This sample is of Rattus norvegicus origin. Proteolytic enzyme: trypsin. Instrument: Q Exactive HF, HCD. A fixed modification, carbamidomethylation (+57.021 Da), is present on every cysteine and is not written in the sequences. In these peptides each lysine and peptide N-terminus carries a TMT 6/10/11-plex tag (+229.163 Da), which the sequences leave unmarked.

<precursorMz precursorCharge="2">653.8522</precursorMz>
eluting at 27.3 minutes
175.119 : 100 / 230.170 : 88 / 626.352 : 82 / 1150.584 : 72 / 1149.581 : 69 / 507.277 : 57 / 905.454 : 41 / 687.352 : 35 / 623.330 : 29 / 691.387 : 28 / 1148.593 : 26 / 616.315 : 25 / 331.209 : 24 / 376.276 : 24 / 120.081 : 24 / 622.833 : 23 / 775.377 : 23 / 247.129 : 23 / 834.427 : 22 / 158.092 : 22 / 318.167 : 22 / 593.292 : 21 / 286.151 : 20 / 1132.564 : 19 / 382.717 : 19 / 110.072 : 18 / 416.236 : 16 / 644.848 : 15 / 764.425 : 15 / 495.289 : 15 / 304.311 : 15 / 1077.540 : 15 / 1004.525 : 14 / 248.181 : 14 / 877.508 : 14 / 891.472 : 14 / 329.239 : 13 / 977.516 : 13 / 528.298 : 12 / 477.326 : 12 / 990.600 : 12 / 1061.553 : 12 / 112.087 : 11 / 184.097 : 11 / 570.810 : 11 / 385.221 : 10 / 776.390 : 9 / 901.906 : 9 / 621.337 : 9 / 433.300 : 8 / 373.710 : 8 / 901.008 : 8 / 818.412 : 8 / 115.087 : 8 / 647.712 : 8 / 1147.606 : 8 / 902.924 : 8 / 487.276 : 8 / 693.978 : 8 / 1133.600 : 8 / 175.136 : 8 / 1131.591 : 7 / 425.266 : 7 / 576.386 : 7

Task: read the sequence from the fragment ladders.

Precursor neutral mass is 1305.690 Da (m/z 653.8522, charge state 2+).

y series, C-terminal residue first, counted from water plus a proton (19.018):
y1 175.119: +156.101 = R
y 691.387: +516.268 = a stretch of undetermined residues
y 891.472: +200.085 = tentatively A + E, order unknown
Gap from the last y ion to MH+: 415.23 = tentatively W, or A + D, or E + G, after taking off the terminal +229.16, order unknown

b series, read from the N-terminus, starting from a proton (1.007):
b 416.236: +415.229 = tentatively W, or A + D, or E + G, after taking off the terminal +229.16, order unknown
b 487.276: +71.040 = A
b 616.315: +129.039 = E
b 687.352: +71.037 = A
b 834.427: +147.075 = F
b 905.454: +71.027 = A
b 1004.525: +99.071 = V
b 1061.553: +57.028 = G
End of the b ladder to MH+ - H2O: 227.13 = tentatively A + R, or L/I + N, or Q + V, order unknown

From b 1061.553, y 175.119 and the neutral mass: 71.03 = A

Combined: <gap 415.229>AEAFAVGAR. These steps give only the mass of each gap.

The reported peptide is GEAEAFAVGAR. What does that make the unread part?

415.229 = [TMT6plex]-GE (calculated 415.227)
Its calculated mass is 1305.688 Da, and the precursor gives 1305.690.

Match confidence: 0.99
Marked peaks:
175.119 y1
230.170 intact tag
905.454 b7
687.352 b5
691.387 y7
616.315 b4
120.081 Imm-F
834.427 b6
158.092 y1-NH3
286.151 y3-NH3
1132.564 b10
416.236 b2
644.848 p-H2O^2+
1004.525 b8
891.472 y9
1061.553 b9
112.087 Imm-R-NH3
385.221 y4-NH3
487.276 b3